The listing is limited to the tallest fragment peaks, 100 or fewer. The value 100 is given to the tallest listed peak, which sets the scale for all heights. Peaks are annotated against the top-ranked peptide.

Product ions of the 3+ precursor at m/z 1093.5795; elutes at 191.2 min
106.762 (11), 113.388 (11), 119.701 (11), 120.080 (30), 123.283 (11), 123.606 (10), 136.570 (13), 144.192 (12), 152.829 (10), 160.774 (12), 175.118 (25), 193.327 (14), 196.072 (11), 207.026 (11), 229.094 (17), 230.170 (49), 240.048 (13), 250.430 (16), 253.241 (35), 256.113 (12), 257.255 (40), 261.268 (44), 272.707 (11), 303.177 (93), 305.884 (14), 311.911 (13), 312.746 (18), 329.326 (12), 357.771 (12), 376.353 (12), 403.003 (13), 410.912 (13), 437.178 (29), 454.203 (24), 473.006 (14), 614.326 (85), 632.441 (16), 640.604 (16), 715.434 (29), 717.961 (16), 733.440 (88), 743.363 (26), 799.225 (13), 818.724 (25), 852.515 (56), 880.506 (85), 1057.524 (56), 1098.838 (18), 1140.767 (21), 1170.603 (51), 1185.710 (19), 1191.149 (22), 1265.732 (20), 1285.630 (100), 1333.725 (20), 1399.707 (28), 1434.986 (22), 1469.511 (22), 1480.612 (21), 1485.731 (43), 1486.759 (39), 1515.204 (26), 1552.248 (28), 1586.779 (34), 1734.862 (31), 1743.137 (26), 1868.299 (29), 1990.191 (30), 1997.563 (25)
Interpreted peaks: 175.118 = y1, 303.177 = y2, 614.326 = y5, 743.363 = y6, 1057.524 = y9, 1170.603 = y10, 1285.630 = y11, 1485.731 = y13, 1586.779 = y14, 733.440 = b4, 880.506 = b5, 715.434 = b4-H2O, 852.515 = a5, 229.094 = internal NN, 454.203 = internal PQNN, 120.080 = imm F, 230.170 = cleaved tag
Likeliest peptide: EVFK(tmt)FPQNNLVFTSIDIQSVEPVDQR (confidence 90%)
Modified residues: a TMT 6/10/11-plex tag on K4 | Chemical formula: C146[13C]4H233N36[15N]O45 | Share of listed intensity explained: 47% | Bond coverage: 11 of 25 | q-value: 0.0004 | Order not fixed by the main ion series: E1-K4, P6-F12, S14-I15, Q18-V20, P22-D24

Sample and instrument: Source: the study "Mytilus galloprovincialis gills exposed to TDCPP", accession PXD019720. Taxon: Mytilus galloprovincialis. Sample details: run type: fraction series; material: gills; mixed conditions: control, solvent control (acetone) and TDCPP 10 µg/L at 7 and 28 days; extract: high pH reversed-phase peptide fraction; fraction: fraction 5. Digestion: trypsin. What were the spectra measured on? LTQ Orbitrap Elite.